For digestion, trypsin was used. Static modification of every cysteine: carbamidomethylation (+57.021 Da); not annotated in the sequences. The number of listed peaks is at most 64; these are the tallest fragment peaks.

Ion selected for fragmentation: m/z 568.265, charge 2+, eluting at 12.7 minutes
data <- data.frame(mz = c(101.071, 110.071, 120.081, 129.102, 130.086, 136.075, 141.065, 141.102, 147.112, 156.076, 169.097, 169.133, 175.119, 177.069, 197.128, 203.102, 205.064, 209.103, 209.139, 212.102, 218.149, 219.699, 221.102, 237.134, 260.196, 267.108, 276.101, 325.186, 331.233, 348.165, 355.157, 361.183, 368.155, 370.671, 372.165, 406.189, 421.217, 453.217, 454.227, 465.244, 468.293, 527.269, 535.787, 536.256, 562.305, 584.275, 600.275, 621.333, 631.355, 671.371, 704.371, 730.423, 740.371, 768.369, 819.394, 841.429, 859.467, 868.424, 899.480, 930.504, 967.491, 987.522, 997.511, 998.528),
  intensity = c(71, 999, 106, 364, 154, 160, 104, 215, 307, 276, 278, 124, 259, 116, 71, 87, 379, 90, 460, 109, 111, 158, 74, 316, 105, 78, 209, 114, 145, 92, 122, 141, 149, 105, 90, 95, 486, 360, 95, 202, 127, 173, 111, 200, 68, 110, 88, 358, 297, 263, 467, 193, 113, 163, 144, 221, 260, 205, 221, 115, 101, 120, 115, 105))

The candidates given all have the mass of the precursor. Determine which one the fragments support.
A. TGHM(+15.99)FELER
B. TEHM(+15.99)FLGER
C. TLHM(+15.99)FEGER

Answer: B

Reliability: very strong, 99%
Identified fragments: imm H 110.071, imm F 120.081, y1 175.119, a2 203.102, y3 361.183, b3 368.155, y7-CH4SO++ 421.217, y7++ 453.217, y5 621.333, y6-CH4SO 704.371, y6 768.369, y7-CH4SO 841.429